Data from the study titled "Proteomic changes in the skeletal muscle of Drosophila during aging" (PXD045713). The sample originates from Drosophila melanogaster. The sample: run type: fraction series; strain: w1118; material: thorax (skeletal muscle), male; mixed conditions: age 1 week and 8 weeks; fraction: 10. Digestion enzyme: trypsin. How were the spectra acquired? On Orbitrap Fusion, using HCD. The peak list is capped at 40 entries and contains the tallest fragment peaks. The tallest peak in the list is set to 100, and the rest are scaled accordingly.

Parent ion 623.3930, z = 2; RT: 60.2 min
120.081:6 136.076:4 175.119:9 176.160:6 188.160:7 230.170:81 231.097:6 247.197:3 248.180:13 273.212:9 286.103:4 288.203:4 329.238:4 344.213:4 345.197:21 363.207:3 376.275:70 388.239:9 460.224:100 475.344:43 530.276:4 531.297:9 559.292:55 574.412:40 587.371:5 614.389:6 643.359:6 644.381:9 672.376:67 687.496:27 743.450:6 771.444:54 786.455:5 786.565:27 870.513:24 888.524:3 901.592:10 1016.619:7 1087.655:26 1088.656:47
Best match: [TMT6plex]-DDVIVVK[TMT6plex]
Est. probability: 99%
Modified residues: a TMT 6/10/11-plex tag on the N-terminus and a TMT 6/10/11-plex tag on K7 | Elemental formula: C51[13C]8H102N10[15N]2O16 | Cleavages seen: 6 of 6 | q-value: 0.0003 | Taxon: Drosophila melanogaster | Measured neutral mass: 1244.771 Da | Order not fixed by the main ion series: none
Explained peaks:
120.081 6 ?
136.076 4 ?
175.119 9 ?
176.160 6 ?
188.160 7 ?
230.170 81 cleaved tag
231.097 6 ?
247.197 3 ?
248.180 13 ?
273.212 9 ?
286.103 4 ?
288.203 4 ?
329.238 4 ?
344.213 4 ?
345.197 21 b(1)+
363.207 3 ?
376.275 70 y(1)+
388.239 9 ?
460.224 100 b(2)+
475.344 43 y(2)+
530.276 4 ?
531.297 9 a(3)+
559.292 55 b(3)+
574.412 40 y(3)+
587.371 5 ?
614.389 6 prec-H2O++
643.359 6 ?
644.381 9 a(4)+
672.376 67 b(4)+
687.496 27 y(4)+
743.450 6 a(5)+
771.444 54 b(5)+
786.455 5 ?
786.565 27 y(5)+
870.513 24 b(6)+
888.524 3 ?
901.592 10 y(6)+
1016.619 7 ?
1087.655 26 ?
1088.656 47 ?